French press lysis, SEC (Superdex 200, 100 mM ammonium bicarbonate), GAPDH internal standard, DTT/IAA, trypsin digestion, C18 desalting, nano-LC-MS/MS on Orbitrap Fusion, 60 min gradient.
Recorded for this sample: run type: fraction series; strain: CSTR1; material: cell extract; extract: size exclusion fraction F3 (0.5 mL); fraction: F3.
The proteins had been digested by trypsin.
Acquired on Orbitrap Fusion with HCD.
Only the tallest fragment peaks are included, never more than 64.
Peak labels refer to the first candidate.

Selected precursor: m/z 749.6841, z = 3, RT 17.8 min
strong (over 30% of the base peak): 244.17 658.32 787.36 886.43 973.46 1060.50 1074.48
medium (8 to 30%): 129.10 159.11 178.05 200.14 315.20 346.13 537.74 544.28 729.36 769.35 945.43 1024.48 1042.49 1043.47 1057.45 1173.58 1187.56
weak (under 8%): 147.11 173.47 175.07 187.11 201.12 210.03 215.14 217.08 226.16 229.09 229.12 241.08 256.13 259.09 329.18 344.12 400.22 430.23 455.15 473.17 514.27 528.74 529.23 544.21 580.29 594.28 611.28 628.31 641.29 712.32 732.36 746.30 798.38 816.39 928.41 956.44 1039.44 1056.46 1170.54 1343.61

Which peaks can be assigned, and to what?
y1+ 147.11
y2+ 244.17
y3+ 315.20
y4+ 430.23
y5+ 544.28
y6+ 658.32
y7+ 787.36
y8+ 886.43
y9+ 973.46
y10+ 1060.50
y11+ 1173.58
b2+ 200.14
b3+ 329.18
b4+ 400.22
b5+ 514.27
b6+ 628.31
b7+ 729.36
b8+ 816.39
b9+ 945.43
b10+ 1074.48
b10++ 537.74
b11+ 1187.56
b11++ 594.28
y1-H2O+ 129.10
y2-H2O+ 226.16
y6-NH3+ 641.29
y7-H2O+ 769.35
y9-NH3+ 956.44
y10-H2O+ 1042.49
y10-NH3+ 1043.47
b6-NH3+ 611.28
b7-NH3+ 712.32
b8-H2O+ 798.38
b9-NH3+ 928.41
b10-H2O+ 1056.46
b10-NH3+ 1057.45
b10-H2O++ 528.74
b10-NH3++ 529.23
b11-NH3+ 1170.54
b13-H2O+ 1343.61
internal SV-CO 159.11
internal SS 175.07
internal SV 187.11
internal IS 201.12
internal SE 217.08
internal NN 229.09
internal VE 229.12
internal EE-H2O 241.08
internal EE 259.09
internal NND 344.12
internal SEE 346.13
internal ENND 473.17

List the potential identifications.
AKEANNTSEEISSVENNDAPK
Confidence in the match: 99%

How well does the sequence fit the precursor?
m/z (calc) = 749.6839; error = +0.3 ppm.

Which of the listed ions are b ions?
b2, b3, b4, b5, b6, b7, b8, b9, b10 and b11.